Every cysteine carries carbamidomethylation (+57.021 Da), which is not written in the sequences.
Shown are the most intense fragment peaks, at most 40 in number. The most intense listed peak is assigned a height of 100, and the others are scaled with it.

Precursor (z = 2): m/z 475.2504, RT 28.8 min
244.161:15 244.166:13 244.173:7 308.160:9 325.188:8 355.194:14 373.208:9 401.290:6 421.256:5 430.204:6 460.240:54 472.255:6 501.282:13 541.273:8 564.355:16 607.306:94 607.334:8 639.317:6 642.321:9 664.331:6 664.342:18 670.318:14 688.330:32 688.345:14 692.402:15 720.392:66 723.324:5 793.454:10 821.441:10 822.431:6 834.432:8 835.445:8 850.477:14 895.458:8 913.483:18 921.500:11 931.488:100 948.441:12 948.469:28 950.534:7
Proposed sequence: QTLFSEPK (very strong)
Modifications: none
Molecular formula: C43H68N10O14
Precursor mass error: -5.7 ppm
Share of listed intensity explained: 43%
Cleavages seen: 6 of 7
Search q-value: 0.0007
Stretches of unproven order: P7-K8
Peak annotations:
* 244.17 = y2
* 373.21 = y3
* 460.24 = y4
* 607.31 = y5
* 720.39 = y6
* 821.44 = y7
* 355.19 = y3-H2O
* 325.19 = b3-H2O
* 472.26 = b4-H2O
* 688.33 = b6-H2O

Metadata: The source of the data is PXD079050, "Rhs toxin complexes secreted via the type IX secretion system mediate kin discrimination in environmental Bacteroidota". The sample is from Chryseobacterium nematophagum. Sample details: material: culture supernatant (secreted proteins); time: overnight culture; extract: TCA precipitation. The enzyme used for digestion was trypsin. Tandem mass spectra were obtained on timsTOF HT.